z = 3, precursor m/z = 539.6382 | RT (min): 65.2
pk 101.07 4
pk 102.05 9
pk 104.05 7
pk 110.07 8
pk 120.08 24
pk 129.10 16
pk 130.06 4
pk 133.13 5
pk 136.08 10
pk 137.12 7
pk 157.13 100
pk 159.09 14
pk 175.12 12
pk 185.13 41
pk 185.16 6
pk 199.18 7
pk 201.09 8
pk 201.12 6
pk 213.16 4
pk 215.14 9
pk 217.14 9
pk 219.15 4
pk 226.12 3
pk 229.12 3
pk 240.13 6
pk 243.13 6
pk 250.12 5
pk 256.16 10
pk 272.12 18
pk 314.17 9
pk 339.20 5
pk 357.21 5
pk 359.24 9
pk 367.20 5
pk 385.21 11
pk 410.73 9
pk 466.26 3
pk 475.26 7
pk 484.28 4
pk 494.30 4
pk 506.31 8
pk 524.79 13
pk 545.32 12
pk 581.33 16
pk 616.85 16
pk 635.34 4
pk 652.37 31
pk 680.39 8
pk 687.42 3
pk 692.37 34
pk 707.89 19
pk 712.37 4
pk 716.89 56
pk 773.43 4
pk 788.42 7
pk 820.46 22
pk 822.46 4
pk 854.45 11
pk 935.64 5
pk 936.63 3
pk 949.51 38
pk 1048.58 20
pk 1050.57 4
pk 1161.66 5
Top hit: ALEAALVEKGEFALR (confidence 0.99)
Modifications: none
Monoisotopic mass: 1615.8934 Da
Share of listed intensity explained: 77%
Source protein: Centromere protein F (CENPF, P49454)
Protein positions: 2092-2106
Organism: Homo sapiens
Ion assignments: 175.12 (y1) | 359.24 (y3) | 506.31 (y4) | 635.34 (y5) | 692.37 (y6) | 820.46 (y7) | 410.73 (y7²⁺) | 949.51 (y8) | 475.26 (y8²⁺) | 1048.58 (y9) | 524.79 (y9²⁺) | 1161.66 (y10) | 581.33 (y10²⁺) | 616.85 (y11²⁺) | 652.37 (y12²⁺) | 716.89 (y13²⁺) | 773.43 (y14²⁺) | 185.13 (b2) | 314.17 (b3) | 385.21 (b4) | 466.26 (y8-H2O²⁺) | 707.89 (y13-H2O²⁺) | 367.20 (b4-H2O) | 157.13 (a2) | 357.21 (a4) | 185.16 (int LV-CO) | 201.09 (int EA) | 201.12 (int VE-CO) | 213.16 (int LV) | 215.14 (int LE-CO) | 229.12 (int VE) | 243.13 (int LE) | 256.16 (int AAL) | 272.12 (int EAA) | 102.05 (E immonium) | 120.08 (F immonium)

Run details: Sample source (organism): Homo sapiens. Recorded for this sample: extract: whole proteome; method: triplex SILAC (light/medium/heavy), basic reversed-phase fractionation, Q Exactive; silac mix: light lenalidomide 1 uM, medium lenalidomide 10 uM, heavy DMSO; fraction: 07. Digestion was done with trypsin. Which fragmentation method? HCD.